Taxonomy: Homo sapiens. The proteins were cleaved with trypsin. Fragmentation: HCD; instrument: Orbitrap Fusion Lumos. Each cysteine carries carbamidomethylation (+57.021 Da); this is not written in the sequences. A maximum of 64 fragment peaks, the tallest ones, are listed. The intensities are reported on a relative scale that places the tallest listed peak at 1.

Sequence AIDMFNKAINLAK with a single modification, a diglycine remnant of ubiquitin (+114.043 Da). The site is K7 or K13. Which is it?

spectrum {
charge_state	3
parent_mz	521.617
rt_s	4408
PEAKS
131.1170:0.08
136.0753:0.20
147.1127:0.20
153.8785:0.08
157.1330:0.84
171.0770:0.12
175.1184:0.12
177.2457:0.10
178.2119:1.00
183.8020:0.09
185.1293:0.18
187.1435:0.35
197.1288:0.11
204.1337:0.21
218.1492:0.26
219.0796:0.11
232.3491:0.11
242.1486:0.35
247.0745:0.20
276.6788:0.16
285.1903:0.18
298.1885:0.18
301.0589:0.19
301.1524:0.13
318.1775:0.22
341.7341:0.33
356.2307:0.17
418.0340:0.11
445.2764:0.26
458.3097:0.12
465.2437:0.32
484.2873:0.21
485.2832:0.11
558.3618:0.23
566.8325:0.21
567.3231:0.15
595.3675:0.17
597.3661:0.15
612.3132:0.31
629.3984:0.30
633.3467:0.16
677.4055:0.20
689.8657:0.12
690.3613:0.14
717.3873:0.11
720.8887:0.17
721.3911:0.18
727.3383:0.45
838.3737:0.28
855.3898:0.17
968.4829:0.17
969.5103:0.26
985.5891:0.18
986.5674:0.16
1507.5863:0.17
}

A fit to y(2) at 218.1492, y(5) at 558.3618 and y(6) at 629.3984 is obtained with K7 and not with K13. The modification resides on K7; written in full, AIDMFNK(+114.04)AINLAK.

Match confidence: 0.99
Labelled peaks:
157.1330 a(2)
629.3984 y(6)
445.2764 y(4)
218.1492 y(2)
558.3618 y(5)
566.8325 y(9)++
147.1127 y(1)
985.5891 y(8)
185.1293 b(2)
690.3613 y(11)++ iso1
689.8657 y(11)++